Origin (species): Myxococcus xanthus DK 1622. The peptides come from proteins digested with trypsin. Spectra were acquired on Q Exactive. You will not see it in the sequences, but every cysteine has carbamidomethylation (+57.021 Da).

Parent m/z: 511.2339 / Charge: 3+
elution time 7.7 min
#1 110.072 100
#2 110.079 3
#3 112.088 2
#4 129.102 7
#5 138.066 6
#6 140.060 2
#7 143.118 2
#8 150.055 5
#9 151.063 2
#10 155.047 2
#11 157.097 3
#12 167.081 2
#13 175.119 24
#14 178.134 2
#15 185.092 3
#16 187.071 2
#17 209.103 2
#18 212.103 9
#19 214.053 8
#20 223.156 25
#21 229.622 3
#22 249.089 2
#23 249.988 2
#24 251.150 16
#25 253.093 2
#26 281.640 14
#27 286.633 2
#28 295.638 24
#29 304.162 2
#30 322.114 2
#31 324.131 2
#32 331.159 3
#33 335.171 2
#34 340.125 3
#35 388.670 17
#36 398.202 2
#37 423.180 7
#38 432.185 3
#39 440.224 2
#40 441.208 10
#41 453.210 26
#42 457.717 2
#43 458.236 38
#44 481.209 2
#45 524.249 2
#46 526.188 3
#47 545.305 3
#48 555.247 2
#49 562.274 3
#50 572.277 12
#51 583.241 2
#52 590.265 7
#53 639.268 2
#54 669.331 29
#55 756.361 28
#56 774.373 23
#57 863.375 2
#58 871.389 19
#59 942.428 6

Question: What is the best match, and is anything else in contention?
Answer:
1) HISDHADSPNPGER (confident, 99%)

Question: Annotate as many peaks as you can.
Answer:
imm. H	110.072
y4+	458.236
y6+	669.331
y7+	756.361
b4+	453.210
a2+	223.156
b5++	295.638
y1+	175.119
y8+	871.389
b7++	388.670
b2+	251.150
y5+	572.277
y4-NH3+	441.208
internal-PN	212.103
b5+	590.265
b8-H2O++	423.180
y9+	942.428
b8++	432.185
internal-SP-CO	157.097
internal-SP	185.092
b6++	331.159
internal-SDH	340.125
a5+	562.274
y4++	229.622
internal-AD	187.071
y6++	335.171
y5-NH3+	555.247
internal-SP-H2O	167.081
y2+	304.162
imm. R-NH3	112.088
internal-DHA	324.131
internal-SDH-H2O	322.114
internal-HA	209.103
b5-H2O++	286.633
y4-H2O+	440.224
internal-DH	253.093